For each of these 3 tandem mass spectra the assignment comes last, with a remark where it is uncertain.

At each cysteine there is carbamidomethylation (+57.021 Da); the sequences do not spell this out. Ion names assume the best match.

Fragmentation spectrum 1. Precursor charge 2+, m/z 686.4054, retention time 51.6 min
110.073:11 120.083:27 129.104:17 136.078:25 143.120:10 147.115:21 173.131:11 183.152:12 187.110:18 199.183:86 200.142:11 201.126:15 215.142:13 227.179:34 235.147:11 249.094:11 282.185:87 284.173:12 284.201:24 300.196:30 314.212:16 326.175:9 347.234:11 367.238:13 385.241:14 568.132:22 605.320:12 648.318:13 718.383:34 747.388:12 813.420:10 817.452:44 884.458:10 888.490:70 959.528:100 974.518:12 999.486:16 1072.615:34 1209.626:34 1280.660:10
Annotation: 129.10 y1-H2O+; 147.12 y1+; 173.13 int(SL-CO); 187.11 b2+; 201.13 int(SL); 282.19 b3-H2O+; 300.20 b3+; 314.21 int(SLL); 347.23 y3+; 718.38 y6+; 817.45 y7+; 888.49 y8+; 959.53 y9+; 1072.62 y10+
Sequence: VSLLAAVNQESIK
Conf.: 99%
Likely also present: IIGLMTM[Oxidation]APIDADEATIHK, 3+, precursor 686.03. Ions: 227.18 b2+; 284.17 y2+; 284.20 b3+; 813.42 y7+; 884.46 y8+; 999.49 y9+; 1209.63 y11+; 1280.66 y12+

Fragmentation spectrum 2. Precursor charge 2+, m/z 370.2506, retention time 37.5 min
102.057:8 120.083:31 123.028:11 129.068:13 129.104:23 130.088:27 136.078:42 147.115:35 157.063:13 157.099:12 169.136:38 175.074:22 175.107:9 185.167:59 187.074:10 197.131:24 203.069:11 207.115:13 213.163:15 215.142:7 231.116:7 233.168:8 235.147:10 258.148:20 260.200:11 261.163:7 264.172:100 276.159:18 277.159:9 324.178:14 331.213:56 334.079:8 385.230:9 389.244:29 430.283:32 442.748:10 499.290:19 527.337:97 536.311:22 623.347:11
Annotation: 185.17 a2+; 213.16 b2+; 264.17 y5++; 331.21 y3+; 430.28 y4+; 527.34 y5+
Sequence: LVPVVGR
Conf.: 80%

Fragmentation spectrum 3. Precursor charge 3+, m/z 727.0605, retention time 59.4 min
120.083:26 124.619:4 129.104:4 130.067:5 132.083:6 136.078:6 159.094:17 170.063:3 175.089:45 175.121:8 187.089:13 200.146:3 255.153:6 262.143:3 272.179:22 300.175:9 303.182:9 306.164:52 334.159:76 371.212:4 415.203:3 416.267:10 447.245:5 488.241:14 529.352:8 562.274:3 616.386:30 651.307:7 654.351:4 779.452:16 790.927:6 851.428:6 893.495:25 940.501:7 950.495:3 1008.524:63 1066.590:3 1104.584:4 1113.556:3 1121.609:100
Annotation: 129.10 y1-H2O+; 136.08 immonium Y; 159.09 immonium W; 187.09 y3-H2O++; 262.14 y2+; 272.18 a2+; 300.18 b2+; 371.21 b3+; 488.24 y4+; 651.31 y5+; 790.93 y13++; 851.43 y7+; 940.50 y16++; 950.50 y8+; 1008.52 b17-NH3++; 1113.56 y9+
Sequence: WLALDPEKLYVTVYPEDK
Conf.: 99%
Likely also present: FWLDNYSLLQR, 2+, precursor 727.89. Ions: 175.12 y1+; 303.18 y2+; 334.16 b2+; 416.27 y3+; 447.25 b3+; 529.35 y4+; 562.27 b4+; 616.39 y5+; 779.45 y6+; 893.50 y7+; 1121.61 y9+

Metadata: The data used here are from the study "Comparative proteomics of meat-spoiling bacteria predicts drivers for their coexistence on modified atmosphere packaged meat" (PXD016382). Conditions of this sample: material: bacterial cells; medium: meat simulation medium; time: exponential growth phase. Proteolysis: trypsin. Mass spectrometer: Q Exactive HF-X. Fragmentation method: HCD.